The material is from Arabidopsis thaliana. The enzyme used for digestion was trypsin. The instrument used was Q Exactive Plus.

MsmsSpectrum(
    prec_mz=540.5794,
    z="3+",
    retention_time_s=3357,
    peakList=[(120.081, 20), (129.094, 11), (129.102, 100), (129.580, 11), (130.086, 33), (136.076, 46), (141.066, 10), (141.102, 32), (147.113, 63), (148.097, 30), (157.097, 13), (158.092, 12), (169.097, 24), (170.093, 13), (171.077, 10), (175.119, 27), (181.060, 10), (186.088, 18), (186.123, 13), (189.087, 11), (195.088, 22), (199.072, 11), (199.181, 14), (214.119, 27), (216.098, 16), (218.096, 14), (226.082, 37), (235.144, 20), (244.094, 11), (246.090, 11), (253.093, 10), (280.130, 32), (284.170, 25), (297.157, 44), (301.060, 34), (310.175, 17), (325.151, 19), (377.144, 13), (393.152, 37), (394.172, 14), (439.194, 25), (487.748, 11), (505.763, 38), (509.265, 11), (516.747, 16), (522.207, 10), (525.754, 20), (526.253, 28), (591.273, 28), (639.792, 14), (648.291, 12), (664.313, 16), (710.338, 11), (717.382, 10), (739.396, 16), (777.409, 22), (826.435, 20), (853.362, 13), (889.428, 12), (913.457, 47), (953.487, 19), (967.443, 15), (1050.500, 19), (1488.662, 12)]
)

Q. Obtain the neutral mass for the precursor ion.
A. The neutral mass is 1618.716 Da, from (m/z − 1.00728) × 3.

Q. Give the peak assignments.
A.
  129.10 y1-H2O
  147.11 y1
  297.16 a3
  226.08 b2
  130.09 y1-NH3
  591.27 y10^2+
  439.19 b4
  284.17 y2
  777.41 y6
  525.75 y9^2+
  1050.50 y9
  325.15 b3
  664.31 y5
  516.75 y9-H2O^2+
  889.43 y7-NH3
  648.29 y11^2+

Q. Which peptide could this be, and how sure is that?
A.
1. [Gln->pyro-Glu]-QNVNMGSEINHEHK: high

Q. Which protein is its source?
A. Uncharacterized protein F15D2.28 (F15D2.28, Q9C7R4), residues 237 to 250 (shared; other genes: 3).